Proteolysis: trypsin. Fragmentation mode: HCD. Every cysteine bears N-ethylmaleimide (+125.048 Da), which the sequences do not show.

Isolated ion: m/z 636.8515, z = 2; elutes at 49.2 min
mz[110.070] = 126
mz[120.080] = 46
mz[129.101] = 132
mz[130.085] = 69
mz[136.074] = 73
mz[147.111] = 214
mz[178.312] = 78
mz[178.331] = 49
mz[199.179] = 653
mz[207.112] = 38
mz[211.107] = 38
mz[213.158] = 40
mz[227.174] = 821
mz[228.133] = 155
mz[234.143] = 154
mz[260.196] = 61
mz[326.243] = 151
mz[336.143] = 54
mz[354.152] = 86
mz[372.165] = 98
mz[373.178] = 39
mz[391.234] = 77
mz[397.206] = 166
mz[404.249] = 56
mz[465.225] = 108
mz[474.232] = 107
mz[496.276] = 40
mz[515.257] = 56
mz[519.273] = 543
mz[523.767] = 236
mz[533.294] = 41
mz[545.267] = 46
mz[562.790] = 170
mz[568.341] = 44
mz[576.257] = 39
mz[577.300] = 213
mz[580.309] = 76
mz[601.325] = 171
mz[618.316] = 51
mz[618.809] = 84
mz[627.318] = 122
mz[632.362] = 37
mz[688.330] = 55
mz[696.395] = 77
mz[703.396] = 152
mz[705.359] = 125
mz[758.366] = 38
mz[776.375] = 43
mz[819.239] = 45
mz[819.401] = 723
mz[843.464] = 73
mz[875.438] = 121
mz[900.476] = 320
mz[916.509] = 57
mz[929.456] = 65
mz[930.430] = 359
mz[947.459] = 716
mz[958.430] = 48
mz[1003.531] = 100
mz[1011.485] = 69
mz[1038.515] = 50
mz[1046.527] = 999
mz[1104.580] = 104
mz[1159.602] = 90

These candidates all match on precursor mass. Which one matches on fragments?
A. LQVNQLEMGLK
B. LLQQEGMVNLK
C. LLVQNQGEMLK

C, which is LLVQNQGEMLK. Matched b and y fragment ions: 6 for A, 7 for B and 16 for C.

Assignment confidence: 99%
Annotated peaks:
- 147.111: y1+
- 260.196: y2+
- 391.234: y3+
- 577.300: y5+
- 705.359: y6+
- 819.401: y7+
- 947.459: y8+
- 474.232: y8++
- 1046.527: y9+
- 523.767: y9++
- 1159.602: y10+
- 580.309: y10++
- 227.174: b2+
- 326.243: b3+
- 568.341: b5+
- 696.395: b6+
- 129.101: y1-H2O+
- 130.085: y1-NH3+
- 688.330: y6-NH3+
- 929.456: y8-H2O+
- 930.430: y8-NH3+
- 465.225: y8-H2O++
- 515.257: y9-NH3++
- 199.179: a2+
- 213.158: LV internal
- 228.133: VQ internal